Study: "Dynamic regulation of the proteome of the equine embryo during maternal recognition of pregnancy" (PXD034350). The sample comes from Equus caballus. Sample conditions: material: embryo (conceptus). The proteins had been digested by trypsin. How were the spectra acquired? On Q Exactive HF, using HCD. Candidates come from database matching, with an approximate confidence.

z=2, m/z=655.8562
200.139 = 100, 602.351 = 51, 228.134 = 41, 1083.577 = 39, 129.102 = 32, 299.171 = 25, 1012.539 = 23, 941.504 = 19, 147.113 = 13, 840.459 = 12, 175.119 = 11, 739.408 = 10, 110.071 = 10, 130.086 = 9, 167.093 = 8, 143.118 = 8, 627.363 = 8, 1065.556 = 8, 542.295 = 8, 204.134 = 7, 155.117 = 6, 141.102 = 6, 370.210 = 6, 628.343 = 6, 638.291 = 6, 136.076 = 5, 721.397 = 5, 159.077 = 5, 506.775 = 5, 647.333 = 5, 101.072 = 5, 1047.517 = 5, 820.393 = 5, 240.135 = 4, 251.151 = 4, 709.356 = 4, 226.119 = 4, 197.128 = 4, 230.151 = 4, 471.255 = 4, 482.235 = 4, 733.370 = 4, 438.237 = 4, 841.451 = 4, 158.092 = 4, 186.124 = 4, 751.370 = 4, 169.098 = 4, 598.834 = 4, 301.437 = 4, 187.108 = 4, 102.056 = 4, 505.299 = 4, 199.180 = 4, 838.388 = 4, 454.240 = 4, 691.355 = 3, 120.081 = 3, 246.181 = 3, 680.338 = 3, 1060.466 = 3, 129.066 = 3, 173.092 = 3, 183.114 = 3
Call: (cam)-GLAATTHPTASVK (prob. 0.80)
Observed mass: 1309.698 Da
Matched peaks:
200.139 = 100 "a2", 602.351 = 51 "y6", 228.134 = 41 "b2", 1083.577 = 39 "y11", 129.102 = 32 "y1-18", 299.171 = 25 "b3", 1012.539 = 23 "y10", 941.504 = 19 "y9", 147.113 = 13 "y1", 840.459 = 12 "y8", 175.119 = 11 "n/a", 739.408 = 10 "y7", 110.071 = 10 "imm(H)", 130.086 = 9 "y1-17", 167.093 = 8 "n/a", 143.118 = 8 "n/a", 627.363 = 8 "n/a", 1065.556 = 8 "n/a", 542.295 = 8 "y11^2+", 204.134 = 7 "n/a", 155.117 = 6 "n/a", 141.102 = 6 "n/a", 370.210 = 6 "b4", 628.343 = 6 "n/a", 638.291 = 6 "n/a", 136.076 = 5 "n/a", 721.397 = 5 "y7-18", 159.077 = 5 "internal AS", 506.775 = 5 "y10^2+", 647.333 = 5 "n/a", 101.072 = 5 "n/a", 1047.517 = 5 "b11-18", 820.393 = 5 "n/a", 240.135 = 4 "n/a", 251.151 = 4 "n/a", 709.356 = 4 "b7", 226.119 = 4 "n/a", 197.128 = 4 "n/a", 230.151 = 4 "n/a", 471.255 = 4 "b5", 482.235 = 4 "n/a", 733.370 = 4 "n/a", 438.237 = 4 "n/a", 841.451 = 4 "n/a", 158.092 = 4 "n/a", 186.124 = 4 "n/a", 751.370 = 4 "n/a", 169.098 = 4 "internal SV-18", 598.834 = 4 "y12^2+", 301.437 = 4 "n/a", 187.108 = 4 "internal SV", 102.056 = 4 "n/a", 505.299 = 4 "y5", 199.180 = 4 "n/a", 838.388 = 4 "n/a", 454.240 = 4 "b9^2+", 691.355 = 3 "b7-18", 120.081 = 3 "n/a", 246.181 = 3 "y2", 680.338 = 3 "n/a", 1060.466 = 3 "n/a", 129.066 = 3 "n/a", 173.092 = 3 "internal AT", 183.114 = 3 "n/a"